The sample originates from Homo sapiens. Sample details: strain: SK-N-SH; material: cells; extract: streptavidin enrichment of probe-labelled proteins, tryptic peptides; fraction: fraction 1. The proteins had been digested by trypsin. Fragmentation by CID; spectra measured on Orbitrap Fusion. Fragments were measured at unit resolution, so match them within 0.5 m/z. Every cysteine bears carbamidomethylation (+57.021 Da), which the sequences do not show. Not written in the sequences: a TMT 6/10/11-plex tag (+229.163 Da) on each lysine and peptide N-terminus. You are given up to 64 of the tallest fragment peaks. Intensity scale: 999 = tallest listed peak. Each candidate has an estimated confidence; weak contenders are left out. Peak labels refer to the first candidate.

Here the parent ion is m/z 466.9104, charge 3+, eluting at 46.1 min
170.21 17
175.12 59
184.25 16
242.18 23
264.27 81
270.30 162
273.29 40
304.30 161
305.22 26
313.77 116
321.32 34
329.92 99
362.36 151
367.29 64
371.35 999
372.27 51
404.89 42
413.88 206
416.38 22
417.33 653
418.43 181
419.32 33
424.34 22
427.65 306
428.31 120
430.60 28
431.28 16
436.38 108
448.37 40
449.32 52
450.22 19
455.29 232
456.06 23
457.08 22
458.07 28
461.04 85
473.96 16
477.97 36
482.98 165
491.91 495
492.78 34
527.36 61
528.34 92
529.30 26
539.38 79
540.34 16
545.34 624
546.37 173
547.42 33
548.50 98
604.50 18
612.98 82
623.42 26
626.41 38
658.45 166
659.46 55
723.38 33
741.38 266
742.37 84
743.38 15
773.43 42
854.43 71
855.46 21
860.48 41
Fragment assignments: 175.12 y1 +R, 417.33 y3 +NQ, 545.34 y4 +Q, 273.29 y4^2, 428.31 y6^2 +FY, 416.38 b1 +W, 854.43 b4 +QFY, 427.65 b4^2, 491.91 b5^2 +Q, 612.98 b7^2 +NQ, 482.98 b5-H2O^2, 461.04 parent-H2O^3, 418.43 y3 iso1, 546.37 y4 iso1
ID: WQFYQNQR
P(correct): 80%
Also possible: nothing close
Neutral mass: 1397.709 Da